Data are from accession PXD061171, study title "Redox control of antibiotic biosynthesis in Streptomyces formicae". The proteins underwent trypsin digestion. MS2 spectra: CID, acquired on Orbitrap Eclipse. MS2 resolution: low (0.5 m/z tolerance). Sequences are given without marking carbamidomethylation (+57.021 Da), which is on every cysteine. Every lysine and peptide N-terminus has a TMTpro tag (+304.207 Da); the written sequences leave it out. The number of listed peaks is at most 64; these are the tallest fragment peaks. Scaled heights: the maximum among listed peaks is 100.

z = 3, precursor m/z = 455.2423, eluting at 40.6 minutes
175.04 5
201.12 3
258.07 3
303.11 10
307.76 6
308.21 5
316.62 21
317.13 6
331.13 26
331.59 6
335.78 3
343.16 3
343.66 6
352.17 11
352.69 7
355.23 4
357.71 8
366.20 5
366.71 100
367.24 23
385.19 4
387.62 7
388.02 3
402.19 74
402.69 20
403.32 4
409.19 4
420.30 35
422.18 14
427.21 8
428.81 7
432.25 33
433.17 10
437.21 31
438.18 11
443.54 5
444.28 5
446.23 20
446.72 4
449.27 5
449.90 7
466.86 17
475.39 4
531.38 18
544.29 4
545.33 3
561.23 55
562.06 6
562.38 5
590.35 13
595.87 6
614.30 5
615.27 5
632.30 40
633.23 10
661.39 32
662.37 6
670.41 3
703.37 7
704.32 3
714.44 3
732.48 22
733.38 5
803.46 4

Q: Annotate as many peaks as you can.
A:
mz,ion
175.04,y1
303.11,y2
432.25,y3
561.23,y4
632.30,y5
316.62,y5++
703.37,y6
352.17,y6++
475.39,b2
590.35,b3
661.39,b4
732.48,b5
366.71,b5++
803.46,b6
402.19,b6++
466.86,b7++
531.38,b8++
714.44,b5-H2O
357.71,b5-H2O++
433.17,y3 isotope
562.06,y4 isotope
633.23,y5 isotope
662.37,b4 isotope
704.32,y6 isotope
733.38,b5 isotope

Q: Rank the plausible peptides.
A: AVDAAAEEQR [almost certain]

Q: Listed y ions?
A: y1, y2, y3, y4, y5 and y6.